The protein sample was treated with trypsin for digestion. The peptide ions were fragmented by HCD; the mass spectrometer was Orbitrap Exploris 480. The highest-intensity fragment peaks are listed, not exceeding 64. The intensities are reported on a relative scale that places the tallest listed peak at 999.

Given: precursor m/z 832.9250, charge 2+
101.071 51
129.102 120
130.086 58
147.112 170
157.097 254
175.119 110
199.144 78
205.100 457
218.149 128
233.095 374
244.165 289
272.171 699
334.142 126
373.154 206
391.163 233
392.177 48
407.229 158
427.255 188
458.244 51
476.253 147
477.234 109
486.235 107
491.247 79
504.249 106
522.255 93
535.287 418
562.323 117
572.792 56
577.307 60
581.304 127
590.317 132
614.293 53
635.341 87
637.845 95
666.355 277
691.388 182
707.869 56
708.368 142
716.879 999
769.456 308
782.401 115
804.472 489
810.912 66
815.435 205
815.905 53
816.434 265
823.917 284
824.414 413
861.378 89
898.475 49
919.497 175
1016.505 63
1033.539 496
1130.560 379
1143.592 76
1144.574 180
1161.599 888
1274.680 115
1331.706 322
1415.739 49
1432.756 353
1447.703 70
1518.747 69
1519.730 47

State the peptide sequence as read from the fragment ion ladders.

Taking the precursor at m/z 832.9250 with its charge of 2+, we get a neutral mass of 1663.835 Da.

From the C-terminus, the y series, with water plus one proton (19.018) as its origin:
y1 147.112: +128.094 = K
y2 218.149: +71.037 = A
y(n) 535.287: +317.138 = a gap that fits M + W (order open)
y(n) 691.388: +156.101 = R
y(n) 804.472: +113.084 = L/I
y(n) 919.497: +115.025 = D
y(n) 1033.539: +114.042 = N
y(n) 1161.599: +128.060 = Q
y(n) 1274.680: +113.081 = L/I
y(n) 1331.706: +57.026 = G
y(n) 1432.756: +101.050 = T
How far from the last y ion to MH+? 232.09 = a gap that fits M + T (order open)

b series read N-terminus first; origin at a proton (1.007):
b2 233.095: +232.088 = a gap that fits M + T (order open)
b3 334.142: +101.047 = T
b4 391.163: +57.021 = G
b5 504.249: +113.086 = L/I
b(n) 861.378: +357.129 = an unassigned stretch
b(n) 1130.560: +269.182 = a gap that fits L/I + R (order open)
b(n) 1447.703: +317.143 = an unassigned stretch
b(n) 1518.747: +71.044 = A
Remaining mass between the last b ion and MH+ - H2O: 128.09 = K

The steps fix [232.088 Da]TGLQNDLR[317.143 Da]AK, where a mass stands for residues that they leave open. L is written for L/I.

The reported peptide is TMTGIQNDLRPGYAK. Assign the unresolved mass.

232.088 = TM (calculated 232.088)
317.143 = PGY (calculated 317.138)
Its calculated mass is 1663.835 Da, and the precursor gives 1663.835.

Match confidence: 99%
Fragment ions: 716.88 y13(2+) | 1161.60 y10 | 1033.54 y9 | 804.47 y7 | 205.10 a2 | 535.29 y5 | 824.41 p-NH3(2+) | 1130.56 b10 | 233.10 b2 | 1432.76 y13 | 1331.71 y12 | 823.92 p-H2O(2+) | 666.36 y12(2+) | 391.16 b4 | 373.15 b4-H2O | 691.39 y6 | 1144.57 y10-NH3 | 919.50 y8 | 147.11 y1 | 476.25 a5 | 708.37 y13-NH3(2+) | 218.15 y2 | 581.30 y10(2+) | 334.14 b3 | 129.10 y1-H2O | 1274.68 y11 | 782.40 y14(2+) | 486.24 b5-H2O | 504.25 b5 | 637.85 y11(2+) | 861.38 b8 | 1143.59 y10-H2O | 1447.70 b13 | 1518.75 b14 | 1016.51 y9-NH3 | 130.09 y1-NH3 | 572.79 y10-NH3(2+) | 707.87 y13-H2O(2+) | 614.29 b6-H2O | 101.07 imm(Q)